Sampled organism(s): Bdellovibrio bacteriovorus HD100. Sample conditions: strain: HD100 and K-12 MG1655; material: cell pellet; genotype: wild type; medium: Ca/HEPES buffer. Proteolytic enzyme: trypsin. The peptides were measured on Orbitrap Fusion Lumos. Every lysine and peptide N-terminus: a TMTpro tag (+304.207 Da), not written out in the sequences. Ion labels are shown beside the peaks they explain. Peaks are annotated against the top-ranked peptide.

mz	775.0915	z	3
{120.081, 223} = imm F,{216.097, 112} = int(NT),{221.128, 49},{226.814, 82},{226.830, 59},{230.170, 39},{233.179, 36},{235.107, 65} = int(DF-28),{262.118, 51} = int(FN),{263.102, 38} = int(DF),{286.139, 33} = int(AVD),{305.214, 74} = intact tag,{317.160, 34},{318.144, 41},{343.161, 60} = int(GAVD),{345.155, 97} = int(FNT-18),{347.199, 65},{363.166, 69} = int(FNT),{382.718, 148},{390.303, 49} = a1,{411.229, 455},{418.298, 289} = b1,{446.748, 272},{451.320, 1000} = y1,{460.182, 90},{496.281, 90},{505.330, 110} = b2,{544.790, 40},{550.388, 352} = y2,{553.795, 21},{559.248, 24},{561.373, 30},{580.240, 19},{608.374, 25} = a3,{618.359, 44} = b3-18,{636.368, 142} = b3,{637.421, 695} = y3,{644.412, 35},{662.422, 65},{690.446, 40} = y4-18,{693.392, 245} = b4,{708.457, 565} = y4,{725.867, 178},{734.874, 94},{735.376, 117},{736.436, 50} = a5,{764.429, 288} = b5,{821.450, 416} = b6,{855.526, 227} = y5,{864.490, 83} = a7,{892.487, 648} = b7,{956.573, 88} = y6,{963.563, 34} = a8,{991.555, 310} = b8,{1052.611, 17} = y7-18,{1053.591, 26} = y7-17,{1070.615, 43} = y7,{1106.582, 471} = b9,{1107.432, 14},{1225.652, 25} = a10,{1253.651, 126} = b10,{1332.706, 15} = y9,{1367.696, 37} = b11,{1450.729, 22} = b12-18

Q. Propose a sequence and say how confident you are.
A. ISMGAGAVDFNTFASVK (very strong, 99%)